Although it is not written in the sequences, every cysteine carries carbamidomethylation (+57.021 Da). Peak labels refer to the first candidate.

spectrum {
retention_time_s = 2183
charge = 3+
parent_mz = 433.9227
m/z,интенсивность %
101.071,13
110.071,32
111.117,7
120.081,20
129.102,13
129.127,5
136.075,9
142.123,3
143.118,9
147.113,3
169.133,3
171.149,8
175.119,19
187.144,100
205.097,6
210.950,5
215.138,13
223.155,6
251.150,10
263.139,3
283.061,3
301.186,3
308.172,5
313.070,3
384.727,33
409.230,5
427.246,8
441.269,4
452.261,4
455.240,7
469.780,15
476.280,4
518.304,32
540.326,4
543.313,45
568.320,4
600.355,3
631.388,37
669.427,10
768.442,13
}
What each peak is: a2 = 187.14; y9++ = 543.31; y5 = 631.39; y6++ = 384.73; immonium H = 110.07; y4 = 518.30; immonium F = 120.08; y1 = 175.12; y8++ = 469.78; y6 = 768.44; b2 = 215.14; immonium Q = 101.07; internal LH = 251.15; internal FGLH = 455.24; internal LH-CO = 223.16; internal FG = 205.10; internal GLH = 308.17; y7++ = 441.27
Interpretation: TLFGLHLSQKR
Assignment confidence: 99%
Monoisotopic mass: 1298.7459 Da | Precursor error: +0.3 ppm | Matched intensity: 77% | Bonds covered: 7 of 10 | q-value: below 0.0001 | Taxon: Homo sapiens | Order taken from the database: T1-L2, S8-K10

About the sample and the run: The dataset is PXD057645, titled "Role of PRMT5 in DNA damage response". The sample comes from Homo sapiens. The sample: treatment: untreated. For digestion, trypsin was used. Spectra from Orbitrap Exploris 240, fragmentation method HCD.